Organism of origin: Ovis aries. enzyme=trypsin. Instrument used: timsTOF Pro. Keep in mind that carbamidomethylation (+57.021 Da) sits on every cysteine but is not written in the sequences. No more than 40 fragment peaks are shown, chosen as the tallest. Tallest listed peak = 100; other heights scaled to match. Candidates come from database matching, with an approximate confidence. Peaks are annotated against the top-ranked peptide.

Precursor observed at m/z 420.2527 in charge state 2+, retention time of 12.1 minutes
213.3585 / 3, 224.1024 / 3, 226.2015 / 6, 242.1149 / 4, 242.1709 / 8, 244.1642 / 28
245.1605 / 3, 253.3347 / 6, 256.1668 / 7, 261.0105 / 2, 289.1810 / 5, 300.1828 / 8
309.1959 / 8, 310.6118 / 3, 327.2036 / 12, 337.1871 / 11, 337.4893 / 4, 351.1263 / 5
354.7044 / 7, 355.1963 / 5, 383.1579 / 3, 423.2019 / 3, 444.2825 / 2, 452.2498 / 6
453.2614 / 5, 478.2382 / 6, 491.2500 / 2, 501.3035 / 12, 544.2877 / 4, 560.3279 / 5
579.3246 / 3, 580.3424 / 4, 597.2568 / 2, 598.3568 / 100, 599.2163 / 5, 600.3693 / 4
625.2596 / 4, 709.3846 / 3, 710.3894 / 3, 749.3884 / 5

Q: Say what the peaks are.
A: y2 +PK = 244.1642; y4 +SI = 444.2825; y5 +G = 501.3035; y6 +P = 598.3568; y6-H2O = 580.3424; y7-NH3 = 709.3846; y7-H2O(2+) = 354.7044; y7-NH3(2+) = 355.1963; b6-NH3 = 579.3246; internal-PGS-H2O = 224.1024; internal-PGS = 242.1149; internal-PGSIP = 452.2498

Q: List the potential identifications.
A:
* LQPGSIPK | secure, 99%

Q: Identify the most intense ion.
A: The peak at m/z 598.3568 comes from y6, that is, the last 6 residues (PGSIPK), charge 1+.

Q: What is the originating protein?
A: Calponin 2 (CNN2, A0AC11DFV5), residues 97 to 104; number of other genes with the same peptide: 1.

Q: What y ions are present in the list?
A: y2, y4, y5 and y6.